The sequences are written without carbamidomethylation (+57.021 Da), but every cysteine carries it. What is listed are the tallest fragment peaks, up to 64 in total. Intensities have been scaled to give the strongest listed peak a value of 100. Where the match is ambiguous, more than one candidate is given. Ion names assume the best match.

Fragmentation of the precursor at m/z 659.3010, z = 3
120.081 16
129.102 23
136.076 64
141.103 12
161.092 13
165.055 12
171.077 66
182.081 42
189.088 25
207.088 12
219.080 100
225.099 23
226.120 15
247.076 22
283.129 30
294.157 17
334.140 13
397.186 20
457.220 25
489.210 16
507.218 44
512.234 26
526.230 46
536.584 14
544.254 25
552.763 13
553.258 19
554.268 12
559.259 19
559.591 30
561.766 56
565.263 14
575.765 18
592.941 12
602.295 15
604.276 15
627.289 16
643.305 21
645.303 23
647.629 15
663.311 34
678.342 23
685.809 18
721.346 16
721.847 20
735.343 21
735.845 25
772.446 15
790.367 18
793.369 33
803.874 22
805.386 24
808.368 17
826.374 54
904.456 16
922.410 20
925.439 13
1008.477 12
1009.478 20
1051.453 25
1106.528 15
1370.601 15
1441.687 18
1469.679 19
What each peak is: 182.081 -> y1 +Y; 283.129 -> y2 +T; 507.218 -> y4 +HS; 663.311 -> y6 +GV; 826.374 -> y7 +Y; 925.439 -> y8 +V; 247.076 -> b2 +DM; 678.342 -> b5 +FRK; 793.369 -> b6 +N(deam); 397.186 -> b6²⁺; 922.410 -> b7 +E; 1051.453 -> b8 +E; 526.230 -> b8²⁺; 575.765 -> b9²⁺ +V; 1370.601 -> b11 +YG; 685.809 -> b11²⁺; 1469.679 -> b12 +V; 735.343 -> b12²⁺; 803.874 -> b13²⁺ +H; 489.210 -> y4-H2O; 645.303 -> y6-H2O; 808.368 -> y7-H2O; 219.080 -> a2; 1441.687 -> a12; 161.092 -> int. ST-CO; 171.077 -> int. ST-H2O; 189.088 -> int. ST; 207.088 -> int. HS-H2O; 225.099 -> int. HS; 294.157 -> int. GVH; 457.220 -> int. YGVH; 120.081 -> immonium F; 136.076 -> immonium Y; 735.845 -> b12²⁺ iso1
Assignment: DMFRKN(deam)EEVYGVHSTY - 0.99
Modifications: deamidation on N6 | Formula: C87H126N22O29S | Theoretical neutral mass: 1974.8782 Da | Bonds covered: 12 of 15 | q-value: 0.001 | Species: Trichoplusia ni | Measured neutral mass: 1974.881 Da | Residues the ladder does not order: D1-M2, F3-K5

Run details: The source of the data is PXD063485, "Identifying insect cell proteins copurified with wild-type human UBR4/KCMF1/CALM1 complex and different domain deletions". The sample is from Trichoplusia ni. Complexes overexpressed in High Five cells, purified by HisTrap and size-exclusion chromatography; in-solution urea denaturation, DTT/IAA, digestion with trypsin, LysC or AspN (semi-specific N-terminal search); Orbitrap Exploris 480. Proteins were proteolysed with Asp-N. Fragmentation by HCD; spectra measured on Orbitrap Exploris 480.